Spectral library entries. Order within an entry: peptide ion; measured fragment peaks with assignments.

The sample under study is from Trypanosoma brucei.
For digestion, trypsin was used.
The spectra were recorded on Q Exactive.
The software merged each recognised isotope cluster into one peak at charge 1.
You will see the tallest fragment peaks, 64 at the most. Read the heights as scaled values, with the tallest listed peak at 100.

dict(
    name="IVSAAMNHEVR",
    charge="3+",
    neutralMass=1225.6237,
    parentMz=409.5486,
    Mz=[101.071,102.055,104.053,110.072,115.087,119.082,120.081,127.087,129.102,130.087,131.082,136.076,141.102,147.113,157.134,158.093,159.077,159.113,169.097,175.091,175.119,185.092,185.165,187.108,197.129,202.083,213.160,215.139,230.114,240.135,274.188,345.224,368.266,403.231,417.253,419.227,446.272,476.210,481.349,490.268,516.314,540.290,549.371,550.372,557.285,568.381,575.313,587.314,587.330,611.427,620.279,632.338,637.307,639.417,654.333,768.347,785.372,839.379,839.388,856.409,910.422,927.447,997.455,1014.479],
    intensity=[5,5,9,10,5,7,7,6,16,4,44,14,4,8,4,4,49,12,7,7,33,10,82,6,8,5,16,7,36,7,30,5,13,21,7,8,13,5,5,7,5,40,4,14,6,6,9,17,31,6,6,6,9,5,66,12,68,10,4,100,5,36,13,59],
    ion=["","immonium E","immonium M","immonium H","","","","","","","int. SA-CO","","","","","y1-NH3","int. SA","int. VS-CO","int. VS-H2O","","y1","","a2","int. VS","","","b2","","int. SAA","","y2","","","y3","","","","","","","","y4","","","","","","","","","","","y5-NH3","","y5","y6-NH3","y6","y7-NH3","","y7","y8-NH3","y8","y9-NH3","y9"]
)
Confidence: very high, 99%